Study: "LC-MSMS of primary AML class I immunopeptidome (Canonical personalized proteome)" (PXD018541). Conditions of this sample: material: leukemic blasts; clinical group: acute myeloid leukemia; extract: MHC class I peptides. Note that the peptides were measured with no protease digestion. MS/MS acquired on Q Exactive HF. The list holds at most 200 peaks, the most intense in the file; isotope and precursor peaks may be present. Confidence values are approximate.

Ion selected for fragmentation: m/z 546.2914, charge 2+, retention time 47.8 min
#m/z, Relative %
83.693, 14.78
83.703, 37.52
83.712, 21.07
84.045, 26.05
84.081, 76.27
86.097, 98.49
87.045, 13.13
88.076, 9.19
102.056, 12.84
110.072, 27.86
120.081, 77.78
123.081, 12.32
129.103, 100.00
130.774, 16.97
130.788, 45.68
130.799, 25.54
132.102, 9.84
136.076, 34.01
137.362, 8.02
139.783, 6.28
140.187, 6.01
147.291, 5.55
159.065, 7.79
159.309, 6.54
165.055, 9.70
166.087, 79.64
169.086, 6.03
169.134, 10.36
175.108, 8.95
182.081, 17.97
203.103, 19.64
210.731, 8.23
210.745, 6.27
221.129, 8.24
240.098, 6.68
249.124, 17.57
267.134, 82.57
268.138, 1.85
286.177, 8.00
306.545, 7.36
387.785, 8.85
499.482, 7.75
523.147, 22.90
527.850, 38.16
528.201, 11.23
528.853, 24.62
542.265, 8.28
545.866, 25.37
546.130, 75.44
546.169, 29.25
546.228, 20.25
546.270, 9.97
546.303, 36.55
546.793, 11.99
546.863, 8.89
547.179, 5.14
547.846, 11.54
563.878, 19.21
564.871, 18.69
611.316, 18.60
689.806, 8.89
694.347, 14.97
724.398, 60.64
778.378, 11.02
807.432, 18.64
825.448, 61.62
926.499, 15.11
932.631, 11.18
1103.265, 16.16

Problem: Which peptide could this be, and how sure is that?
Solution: (-17.03)-QQKKDLTTF, 0.99

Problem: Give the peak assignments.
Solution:
166.087 → y1
267.134 → y2
240.098 → b2
611.316 → b5
724.398 → b6
825.448 → b7
926.499 → b8
249.124 → y2-H2O
807.432 → b7-H2O
84.045 → a1
175.108 → internal-TT-CO
203.103 → internal-TT
84.081 → imm(K-NH3)
86.097 → imm(L/I)
120.081 → imm(F)
268.138 → y2+i

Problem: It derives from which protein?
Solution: Serine/threonine-protein kinase TAO3 (TAOK3, Q9H2K8), residues 540 to 548.